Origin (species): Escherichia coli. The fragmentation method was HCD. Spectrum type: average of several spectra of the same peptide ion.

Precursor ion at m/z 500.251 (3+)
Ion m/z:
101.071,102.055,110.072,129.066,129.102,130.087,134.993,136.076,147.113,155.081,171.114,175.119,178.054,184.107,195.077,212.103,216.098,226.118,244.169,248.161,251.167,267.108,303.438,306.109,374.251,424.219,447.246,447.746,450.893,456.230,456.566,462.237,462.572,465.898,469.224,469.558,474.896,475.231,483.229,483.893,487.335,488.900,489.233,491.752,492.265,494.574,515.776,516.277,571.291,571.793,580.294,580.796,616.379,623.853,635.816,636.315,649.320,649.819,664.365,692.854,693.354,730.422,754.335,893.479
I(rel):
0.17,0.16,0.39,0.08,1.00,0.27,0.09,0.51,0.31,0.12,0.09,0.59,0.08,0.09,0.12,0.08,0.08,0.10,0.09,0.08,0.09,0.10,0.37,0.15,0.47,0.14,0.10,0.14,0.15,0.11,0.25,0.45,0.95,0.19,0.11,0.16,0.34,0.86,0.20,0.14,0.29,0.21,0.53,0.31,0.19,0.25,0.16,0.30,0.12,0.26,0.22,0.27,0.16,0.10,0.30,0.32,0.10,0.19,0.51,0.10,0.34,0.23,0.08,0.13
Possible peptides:
#1 NPQEHYNELAKR, 0.99
Formula: C64H99N21O21
Matched intensity: 37%
Source protein: Phosphoglucomutase (pgm, P36938)
Organism: Escherichia coli
Stretches of unproven order: A10-K11
Ion assignments: 101.071 is immonium Q | 102.055 is immonium E | 110.072 is immonium H | 136.076 is immonium Y | 175.119 is y(1) | 184.107 is a(2) | 195.077 is b(2)-NH3 | 212.103 is b(2) | 244.169 is y(4)++ | 374.251 is y(3) | 447.246 is y(7)++ | 462.237 is y(11)+++ | 487.335 is y(4) | 494.574 is precursor-NH3+++ | 515.776 is y(8)++ | 571.291 is y(9)-H2O++ | 580.294 is y(9)++ | 580.796 is y(9)++ M+1 | 616.379 is y(5) | 635.816 is y(10)-NH3++ | 636.315 is y(10)-NH3++ M+1 | 692.854 is y(11)++ | 730.422 is y(6) | 893.479 is y(7)